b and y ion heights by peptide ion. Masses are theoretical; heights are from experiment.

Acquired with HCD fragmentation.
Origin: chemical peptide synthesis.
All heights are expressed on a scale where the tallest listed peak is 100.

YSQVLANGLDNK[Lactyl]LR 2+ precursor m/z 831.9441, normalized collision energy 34
175.119 17 y1
251.103 6 b2
288.203 6 y2
379.161 25 b3
478.230 17 b4
488.319 3 y3
591.314 4 b5
602.362 32 y4
662.351 2 b6
717.389 16 y5
830.473 7 y6
833.415 1 b8
887.495 38 y7
1001.537 56 y8
1072.575 100 y9
1185.659 85 y10
1284.727 27 y11
1499.818 2 y13

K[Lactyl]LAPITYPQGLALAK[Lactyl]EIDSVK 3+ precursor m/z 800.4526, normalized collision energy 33
147.113 25 y1
246.181 7 y2
314.207 29 b2
333.213 27 y3
385.245 76 b3
445.745 5 y7 2+
448.240 37 y4
478.776 3 b8 2+
481.264 6 y8 2+
482.297 4 b4
537.806 4 y9 2+
542.805 5 b9 2+
561.324 24 y5
571.316 40 b10 2+
595.381 14 b5
627.858 8 b11 2+
663.377 6 b12 2+
690.367 42 y6
696.429 18 b6
719.919 1 b13 2+
755.437 3 b14 2+
770.933 30 y14 2+
852.464 4 y15 2+
859.492 71 b7
890.483 64 y7
956.545 1 b8
961.520 100 y8
1074.604 71 y9
1084.604 3 b9
1141.625 29 b10
1145.641 77 y10
1254.709 3 b11
1258.725 13 y11
1315.747 46 y12
1325.746 10 b12
1438.830 2 b13
1443.805 6 y13
1509.868 3 b14
1540.858 24 y14
1703.921 1 y15

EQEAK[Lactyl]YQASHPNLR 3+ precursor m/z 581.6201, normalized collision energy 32
175.119 59 y1
258.108 10 b2
318.682 8 y5 2+
362.198 2 y6 2+
397.717 82 y7 2+
402.246 14 y3
461.746 22 y8 2+
475.217 23 b7 2+
499.299 100 y4
543.278 69 y9 2+
636.358 13 y5
643.336 35 y10 2+
658.304 7 b5
678.855 6 y11 2+
723.390 45 y6
743.376 27 y12 2+
784.871 6 b13 2+
794.427 38 y7
922.485 21 y8
949.426 3 b7
1085.549 28 y9

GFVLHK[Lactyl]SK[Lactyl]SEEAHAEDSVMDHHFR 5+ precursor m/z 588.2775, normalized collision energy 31
175.119 34 y1
205.097 100 b2
230.127 8 y3 2+
298.656 72 y4 2+
304.166 32 b3
322.187 19 y2
356.170 13 y5 2+
417.250 8 b4
421.690 14 y6 2+
459.246 37 y3
471.224 7 y7 2+
494.218 28 y12 3+
514.740 17 y8 2+
517.897 34 y13 3+
521.290 2 b8 2+
554.309 3 b5
555.946 8 b14 3+
560.911 2 y14 3+
596.305 13 y4
603.925 8 y15 3+
632.936 48 y16 3+
637.302 18 b16 3+
672.294 60 y11 2+
693.849 7 b11 2+
699.641 2 y17 3+
711.332 18 y5
728.652 12 y18 3+
740.823 27 y12 2+
754.425 5 b6
776.341 13 y13 2+
795.357 31 y19 3+
797.897 2 b13 2+
840.863 9 y14 2+
841.044 10 y20 3+
841.457 11 b7
842.373 32 y6
872.731 4 b22 3+
878.738 13 y21 3+
897.936 4 b15 2+
905.384 24 y15 2+
941.441 4 y7
948.900 16 y16 2+
955.450 5 b16 2+
998.966 5 b17 2+
1041.573 2 b8
1048.958 5 y17 2+
1092.474 3 y18 2+
1143.500 1 y9
1272.543 2 y10
1343.580 3 y11

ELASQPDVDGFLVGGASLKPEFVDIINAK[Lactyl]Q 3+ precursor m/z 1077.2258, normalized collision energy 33
147.076 29 y1
243.134 25 b2
314.171 16 b3
347.193 100 y2
401.203 8 b4
418.230 17 y3
529.262 11 b5
532.273 17 y4
645.357 4 y5
1012.458 3 b10
1159.527 6 b11
1179.105 3 b23 2+
1236.618 4 b24 2+
1272.611 5 b12
1371.679 3 b13
1858.991 3 y17

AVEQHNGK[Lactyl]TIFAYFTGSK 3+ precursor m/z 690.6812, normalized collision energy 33
147.113 10 y1
171.113 21 b2
234.145 6 y2
270.145 1 y5 2+
283.140 5 b5 2+
291.166 18 y3
300.155 3 b3
392.214 36 y4
460.729 2 y8 2+
468.730 3 b8 2+
517.271 1 y9 2+
519.254 13 b9 2+
539.282 31 y5
565.273 8 b5
575.796 2 b10 2+
679.316 8 b6
702.346 50 y6
736.337 10 b7
773.383 56 y7
821.915 5 y14 2+
920.451 100 y8
936.453 18 b8
950.465 9 y16 2+
962.465 3 b17 2+
1033.535 20 y9
1037.501 19 b9
1134.583 14 y10
1150.585 7 b10
1391.721 3 y12
1505.763 4 y13

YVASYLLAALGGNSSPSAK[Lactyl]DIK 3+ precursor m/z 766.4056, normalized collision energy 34
147.113 7 y1
260.197 15 y2
263.139 28 b2
334.176 7 b3
375.224 10 y3
415.735 15 y7 2+
421.208 4 b4
459.251 7 y8 2+
575.340 14 y4
584.271 2 b5
646.377 10 y5
697.356 9 b6
733.409 14 y6
810.440 6 b7
830.462 100 y7
881.477 7 b8
917.494 29 y8
952.514 8 b9
1004.526 17 y9
1118.569 8 y10
1175.590 12 y11
1232.612 33 y12
1345.696 6 y13
1416.733 3 y14
1487.770 3 y15
1600.854 1 y16

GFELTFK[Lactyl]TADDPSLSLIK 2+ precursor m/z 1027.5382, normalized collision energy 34
147.113 17 y1
205.097 49 b2
260.197 14 y2
334.140 41 b3
373.281 8 y3
447.224 4 b4
460.313 25 y4
548.271 9 b5
573.397 9 y5
660.429 4 y6
695.340 2 b6
757.482 100 y7
872.509 17 y8
987.536 15 y9
1058.573 27 y10
1159.620 50 y11
1359.737 22 y12
1506.805 13 y13
1607.853 11 y14
1720.937 3 y15

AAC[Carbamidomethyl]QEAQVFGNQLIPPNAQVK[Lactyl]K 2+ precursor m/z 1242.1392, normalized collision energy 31
143.081 1 b2
147.113 1 y1
347.229 3 y2
446.297 1 y3
560.213 1 b5
574.356 1 y4
631.250 1 b6
645.393 3 y5
759.436 1 y6
856.489 3 y7
953.541 100 y8
962.536 1 y17 2+
1062.467 5 b10
1066.625 4 y9
1179.710 2 y10
1421.811 1 y12
1478.833 2 y13
1625.901 3 y14
1724.969 1 y15

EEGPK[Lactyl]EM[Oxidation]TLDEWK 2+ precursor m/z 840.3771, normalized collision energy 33
147.113 51 y1
259.092 10 b2
333.192 100 y2
462.235 38 y3
577.262 66 y4
613.283 9 b5
682.824 62 y10 2+
690.346 34 y5
711.334 24 y11 2+
791.393 58 y6
938.429 43 y7
1067.471 76 y8
1267.588 31 y9
1364.640 8 y10
1421.662 14 y11

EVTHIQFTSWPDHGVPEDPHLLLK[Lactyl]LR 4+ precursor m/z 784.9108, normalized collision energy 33
175.119 7 y1
229.118 3 b2
288.203 3 y2
428.222 2 b7 2+
467.225 18 b4
482.819 44 y7 2+
488.319 15 y3
531.345 100 y8 2+
580.309 13 b5
601.403 22 y4
654.311 11 b17 3+
701.906 14 y11 2+
708.367 8 b6
714.487 50 y5
751.440 2 y12 2+
779.951 2 y13 2+
818.381 11 b14 2+
827.571 77 y6
848.481 4 y14 2+
853.111 2 y21 3+
855.436 6 b7
867.915 12 b15 2+
954.521 5 y16 2+
956.484 2 b8
964.630 9 y7
1038.477 19 b18 2+
1043.516 4 b9
1061.683 13 y8
1155.532 3 b20 2+
1215.134 2 y20 2+
1229.595 4 b10
1402.805 15 y11